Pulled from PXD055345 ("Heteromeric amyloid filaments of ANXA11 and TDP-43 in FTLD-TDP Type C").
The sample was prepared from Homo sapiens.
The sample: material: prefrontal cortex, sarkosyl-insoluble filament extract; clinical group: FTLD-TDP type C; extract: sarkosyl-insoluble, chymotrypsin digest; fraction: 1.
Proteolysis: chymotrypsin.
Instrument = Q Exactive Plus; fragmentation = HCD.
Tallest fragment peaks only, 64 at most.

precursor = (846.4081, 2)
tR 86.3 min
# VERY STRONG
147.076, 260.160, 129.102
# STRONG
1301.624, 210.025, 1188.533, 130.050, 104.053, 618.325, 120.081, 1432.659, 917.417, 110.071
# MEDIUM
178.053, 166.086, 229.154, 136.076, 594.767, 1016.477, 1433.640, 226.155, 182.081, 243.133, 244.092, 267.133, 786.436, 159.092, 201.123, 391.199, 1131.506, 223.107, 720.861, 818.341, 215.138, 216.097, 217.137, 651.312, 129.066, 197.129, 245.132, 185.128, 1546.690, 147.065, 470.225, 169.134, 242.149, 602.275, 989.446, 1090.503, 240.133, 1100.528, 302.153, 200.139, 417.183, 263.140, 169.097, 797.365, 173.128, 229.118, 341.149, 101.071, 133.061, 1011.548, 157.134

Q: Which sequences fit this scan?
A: KVDSGDSEVVDGLMLQ
Chance of being right: 99%
Runners-up: -

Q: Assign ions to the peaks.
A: 101.071 (imm(Q)) | 104.053 (imm(M)) | 129.066 (y1-H2O+) | 130.050 (y1-NH3+) | 147.076 (y1+) | 201.123 (int(EV-CO)) | 217.137 (int(LM-CO)) | 229.118 (int(EV)) | 242.149 (y2-H2O+) | 243.133 (y2-NH3+) | 245.132 (int(LM)) | 260.160 (y2+) | 302.153 (int(GLM)) | 391.199 (y3+) | 470.225 (b5-NH3+) | 594.767 (b12++) | 602.275 (b6+) | 651.312 (b13++) | 818.341 (b8+) | 917.417 (b9+) | 1016.477 (b10+) | 1131.506 (b11+) | 1188.533 (b12+) | 1301.624 (b13+) | 1432.659 (b14+) | 1546.690 (y15-NH3+)

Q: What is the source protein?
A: Dihydroxyacetone phosphate acyltransferase (GNPAT, O15228), residues 456 to 471.

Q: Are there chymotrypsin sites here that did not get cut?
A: missed=2; after L13 and L15.

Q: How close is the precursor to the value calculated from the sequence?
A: Against the calculated m/z of 846.4115, the error is -4.0 ppm.

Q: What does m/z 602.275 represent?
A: The peak at m/z 602.275 is assigned to b6+, which represents the first 6 residues (KVDSGD), charge 1+.